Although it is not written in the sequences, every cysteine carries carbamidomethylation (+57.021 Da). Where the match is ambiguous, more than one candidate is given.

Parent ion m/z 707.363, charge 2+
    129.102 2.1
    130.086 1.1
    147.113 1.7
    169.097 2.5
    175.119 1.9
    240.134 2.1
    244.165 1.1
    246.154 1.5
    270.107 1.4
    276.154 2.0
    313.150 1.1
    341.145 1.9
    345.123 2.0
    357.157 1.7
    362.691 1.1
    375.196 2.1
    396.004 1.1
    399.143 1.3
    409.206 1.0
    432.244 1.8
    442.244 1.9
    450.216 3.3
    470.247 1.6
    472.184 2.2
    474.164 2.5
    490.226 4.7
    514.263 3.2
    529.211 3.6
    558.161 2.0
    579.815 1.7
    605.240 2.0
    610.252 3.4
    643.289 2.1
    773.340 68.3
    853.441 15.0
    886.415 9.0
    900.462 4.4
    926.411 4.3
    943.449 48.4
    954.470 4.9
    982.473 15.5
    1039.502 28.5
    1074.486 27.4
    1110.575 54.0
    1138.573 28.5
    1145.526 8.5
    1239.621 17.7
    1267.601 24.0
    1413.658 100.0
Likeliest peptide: (+27.99)-VETRPLEEGVEK
Match confidence: medium, 80%
Fragment annotation: 147.113 y1+; 276.154 y2+; 432.244 y4+; 900.462 y8+; 514.263 b4+; 853.441 b7+; 982.473 b8+; 1039.502 b9+; 1138.573 b10+; 1267.601 b11+; 129.102 y1-H2O+; 130.086 y1-NH3+; 1110.575 a10+; 1239.621 a11+

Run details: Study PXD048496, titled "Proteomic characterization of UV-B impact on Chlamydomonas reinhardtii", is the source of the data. Sample organism: Chlamydomonas reinhardtii. The enzyme used for digestion was trypsin. Data acquired on Q Exactive HF.